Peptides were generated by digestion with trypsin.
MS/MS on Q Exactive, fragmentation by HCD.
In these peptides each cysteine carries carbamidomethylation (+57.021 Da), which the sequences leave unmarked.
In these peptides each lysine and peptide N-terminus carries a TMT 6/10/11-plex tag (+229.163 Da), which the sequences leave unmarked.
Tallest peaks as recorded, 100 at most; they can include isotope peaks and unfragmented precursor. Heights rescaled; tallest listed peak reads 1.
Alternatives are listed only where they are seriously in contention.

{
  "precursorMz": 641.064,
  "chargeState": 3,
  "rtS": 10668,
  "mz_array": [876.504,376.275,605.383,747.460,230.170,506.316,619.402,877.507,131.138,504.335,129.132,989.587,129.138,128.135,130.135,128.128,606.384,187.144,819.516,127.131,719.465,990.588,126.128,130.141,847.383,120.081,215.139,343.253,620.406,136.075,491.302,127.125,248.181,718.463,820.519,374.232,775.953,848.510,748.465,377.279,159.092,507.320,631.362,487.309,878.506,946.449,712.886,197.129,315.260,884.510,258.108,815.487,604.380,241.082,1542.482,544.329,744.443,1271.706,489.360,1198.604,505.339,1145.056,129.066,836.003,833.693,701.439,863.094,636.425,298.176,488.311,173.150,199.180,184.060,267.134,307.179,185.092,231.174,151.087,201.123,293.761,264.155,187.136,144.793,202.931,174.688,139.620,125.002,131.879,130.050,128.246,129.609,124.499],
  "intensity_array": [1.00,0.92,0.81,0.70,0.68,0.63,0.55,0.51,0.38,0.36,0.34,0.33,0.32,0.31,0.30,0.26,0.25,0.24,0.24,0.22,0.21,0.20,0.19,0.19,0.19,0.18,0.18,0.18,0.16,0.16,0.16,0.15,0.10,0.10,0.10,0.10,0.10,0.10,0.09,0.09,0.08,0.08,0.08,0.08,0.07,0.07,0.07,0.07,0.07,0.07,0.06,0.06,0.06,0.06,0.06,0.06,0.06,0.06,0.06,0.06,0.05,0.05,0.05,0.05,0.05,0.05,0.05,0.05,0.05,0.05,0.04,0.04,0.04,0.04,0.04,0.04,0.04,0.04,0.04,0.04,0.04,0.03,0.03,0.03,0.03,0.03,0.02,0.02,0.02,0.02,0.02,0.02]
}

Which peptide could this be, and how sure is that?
{"LYLQELITITQK": "high, 99%"}

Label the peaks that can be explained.
376.275  y1
504.335  y2
605.383  y3
718.463  y4
819.516  y5
343.253  b1
506.316  b2
619.402  b3
747.460  b4
876.504  b5
989.587  b6
487.309  y2-NH3
701.439  y4-NH3
315.260  a1
719.465  a4
848.510  a5
187.144  int IT-CO
197.129  int IT-H2O
215.139  int IT
258.108  int QE
136.075  immonium Y
230.170  cleaved tag
126.128  reporter ion
127.125  reporter ion
127.131  reporter ion
128.128  reporter ion
128.135  reporter ion
129.132  reporter ion
129.138  reporter ion
130.135  reporter ion
130.141  reporter ion
131.138  reporter ion
231.174  cleaved tag 13C
377.279  y1 13C
488.311  y2-NH3 13C
505.339  y2 13C
507.320  b2 13C
606.384  y3 13C
620.406  b3 13C
748.465  b4 13C
820.519  y5 13C
877.507  b5 13C
878.506  b5 13C2
990.588  b6 13C